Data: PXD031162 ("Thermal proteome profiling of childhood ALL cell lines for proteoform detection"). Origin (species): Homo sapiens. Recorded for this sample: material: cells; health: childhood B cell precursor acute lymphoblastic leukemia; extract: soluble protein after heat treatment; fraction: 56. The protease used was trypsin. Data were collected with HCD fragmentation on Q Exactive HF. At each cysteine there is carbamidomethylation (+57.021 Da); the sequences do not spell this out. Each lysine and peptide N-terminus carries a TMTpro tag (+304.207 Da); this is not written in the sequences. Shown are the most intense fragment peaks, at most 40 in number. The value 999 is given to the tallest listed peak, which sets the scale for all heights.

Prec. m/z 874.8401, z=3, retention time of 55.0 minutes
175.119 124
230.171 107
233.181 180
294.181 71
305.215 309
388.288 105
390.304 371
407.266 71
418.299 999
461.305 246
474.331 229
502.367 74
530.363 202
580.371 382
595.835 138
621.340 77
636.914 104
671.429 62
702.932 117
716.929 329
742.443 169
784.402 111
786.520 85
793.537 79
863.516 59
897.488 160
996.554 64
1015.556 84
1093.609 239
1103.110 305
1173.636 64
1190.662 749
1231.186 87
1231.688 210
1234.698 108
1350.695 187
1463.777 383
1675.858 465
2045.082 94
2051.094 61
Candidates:
1. LPKPDLCPPVLYTLMTR (confidence 99%)
Modified residues: only the fixed ones
Molecular formula: C108[13C]14H202N24[15N]4O30S2
Backbone bonds with an ion: 11 of 16
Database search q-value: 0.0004
Source protein: Protein-tyrosine kinase 2-beta (PTK2B, Q14289)
Location: 644-660
Observed mass: 2621.498 Da
Residues the ladder does not order: P2-K3, P4-D5, T13-T16
Explained peaks:
175.119 124 y1
230.171 107 unassigned
233.181 180 unassigned
294.181 71 internal PPV
305.215 309 intact tag
388.288 105 unassigned
390.304 371 a1
407.266 71 internal PPVL
418.299 999 b1
461.305 246 unassigned
474.331 229 b3(2+)
502.367 74 internal PK-CO
530.363 202 internal PK
580.371 382 b5(2+)
595.835 138 y10(2+)
621.340 77 y5
636.914 104 b6(2+)
671.429 62 unassigned
702.932 117 unassigned
716.929 329 b7(2+)
742.443 169 internal PKPD
784.402 111 y6
786.520 85 unassigned
793.537 79 unassigned
863.516 59 b10(2+)
897.488 160 y7
996.554 64 y8
1015.556 84 internal PKPDLC
1093.609 239 y9
1103.110 305 y16(2+)
1173.636 64 y10-NH3
1190.662 749 y10
1231.186 87 unassigned
1231.688 210 unassigned
1234.698 108 unassigned
1350.695 187 y11
1463.777 383 y12
1675.858 465 y14
2045.082 94 unassigned
2051.094 61 unassigned